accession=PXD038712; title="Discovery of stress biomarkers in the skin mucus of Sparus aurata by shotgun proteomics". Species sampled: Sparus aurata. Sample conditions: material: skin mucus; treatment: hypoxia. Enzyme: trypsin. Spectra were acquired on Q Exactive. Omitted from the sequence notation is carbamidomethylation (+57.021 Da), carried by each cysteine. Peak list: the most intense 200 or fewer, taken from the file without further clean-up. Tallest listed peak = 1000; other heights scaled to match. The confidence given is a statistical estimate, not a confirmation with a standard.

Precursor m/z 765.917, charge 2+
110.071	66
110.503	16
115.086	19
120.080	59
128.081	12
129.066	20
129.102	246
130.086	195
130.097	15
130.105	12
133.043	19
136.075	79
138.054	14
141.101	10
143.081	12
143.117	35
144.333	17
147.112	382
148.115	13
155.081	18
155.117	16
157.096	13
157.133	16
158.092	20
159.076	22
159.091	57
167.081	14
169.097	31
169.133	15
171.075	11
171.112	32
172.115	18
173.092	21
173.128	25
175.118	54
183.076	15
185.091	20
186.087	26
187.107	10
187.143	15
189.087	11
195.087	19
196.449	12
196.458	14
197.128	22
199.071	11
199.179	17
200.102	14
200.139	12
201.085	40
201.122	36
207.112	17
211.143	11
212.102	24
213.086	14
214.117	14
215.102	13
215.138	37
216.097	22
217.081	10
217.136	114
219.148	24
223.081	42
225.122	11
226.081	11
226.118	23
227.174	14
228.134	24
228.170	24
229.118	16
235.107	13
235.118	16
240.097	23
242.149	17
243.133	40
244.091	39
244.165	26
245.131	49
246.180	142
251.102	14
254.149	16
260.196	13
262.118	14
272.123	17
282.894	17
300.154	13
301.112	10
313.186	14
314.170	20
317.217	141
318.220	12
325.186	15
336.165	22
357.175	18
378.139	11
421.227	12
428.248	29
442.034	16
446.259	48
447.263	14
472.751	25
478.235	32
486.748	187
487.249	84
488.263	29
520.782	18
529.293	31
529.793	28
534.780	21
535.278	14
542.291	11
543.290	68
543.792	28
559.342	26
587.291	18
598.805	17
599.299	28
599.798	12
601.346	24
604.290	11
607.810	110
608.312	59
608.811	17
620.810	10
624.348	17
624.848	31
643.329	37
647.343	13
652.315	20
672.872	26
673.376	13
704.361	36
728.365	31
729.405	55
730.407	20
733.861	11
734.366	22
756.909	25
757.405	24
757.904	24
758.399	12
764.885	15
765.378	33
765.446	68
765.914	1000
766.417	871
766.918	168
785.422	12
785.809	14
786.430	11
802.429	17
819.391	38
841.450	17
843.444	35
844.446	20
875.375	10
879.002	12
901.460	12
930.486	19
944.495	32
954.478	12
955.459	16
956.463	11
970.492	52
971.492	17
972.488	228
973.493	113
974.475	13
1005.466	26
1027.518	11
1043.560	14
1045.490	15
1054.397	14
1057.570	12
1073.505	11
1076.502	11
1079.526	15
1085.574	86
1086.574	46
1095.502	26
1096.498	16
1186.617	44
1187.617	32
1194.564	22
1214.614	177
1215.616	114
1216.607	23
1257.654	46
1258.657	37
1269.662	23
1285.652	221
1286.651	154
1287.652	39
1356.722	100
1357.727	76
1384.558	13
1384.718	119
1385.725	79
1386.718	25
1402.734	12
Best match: MISRLQNEIEAVK
How sure: firm
Chemical formula: C65H115N19O21S | Backbone bonds with an ion: 10 of 12 | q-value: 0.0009
Fragment ions:
147.112 y1
246.180 y2
317.217 y3
446.259 y4
559.342 y5
802.429 y7
930.486 y8
1043.560 y9
245.131 b2
488.263 b4
601.346 b5
729.405 b6
843.444 b7
972.488 b8
486.748 b8 2+
1085.574 b9
543.290 b9 2+
1214.614 b10
607.810 b10 2+
1285.652 b11
643.329 b11 2+
1384.718 b12
129.102 y1-H2O
130.086 y1-NH3
228.170 y2-H2O
428.248 y4-H2O
1269.662 y11-NH3
954.478 b8-H2O
955.459 b8-NH3
478.235 b8-NH3 2+
534.780 b9-NH3 2+
598.805 b10-H2O 2+
599.299 b10-NH3 2+
217.136 a2
944.495 a8
1057.570 a9
1186.617 a10
1257.654 a11
1356.722 a12
756.909 prec-H2O 2+
765.914 prec 2+
143.117 internal-AV-CO
171.112 internal-AV
173.092 internal-EA-CO
173.128 internal-IS-CO
183.076 internal-EA-H2O
201.085 internal-EA
201.122 internal-IS
215.138 internal-EI-CO
216.097 internal-NE-CO
225.122 internal-EI-H2O
226.081 internal-NE-H2O
242.149 internal-LQ
243.133 internal-EI
244.091 internal-NE
300.154 internal-EAV
314.170 internal-IEA
357.175 internal-NEI
130.105 y1-H2O M+1
148.115 y1 M+1
318.220 y3 M+1
447.263 y4 M+1
487.249 b8 2+ M+1
535.278 b9-NH3 2+ M+1
543.792 b9 2+ M+1
599.798 b10-NH3 2+ M+1
608.312 b10 2+ M+1
608.811 b10 2+ M+2
730.407 b6 M+1
757.405 prec-H2O 2+ M+1
757.904 prec-H2O 2+ M+2
758.399 prec-H2O 2+ M+3
766.417 prec 2+ M+1
766.918 prec 2+ M+2
844.446 b7 M+1
956.463 b8-NH3 M+1
973.493 b8 M+1
1086.574 b9 M+1
1187.617 a10 M+1
1215.616 b10 M+1
1258.657 a11 M+1
1286.651 b11 M+1
1287.652 b11 M+2
1357.727 a12 M+1
1385.725 b12 M+1
1386.718 b12 M+2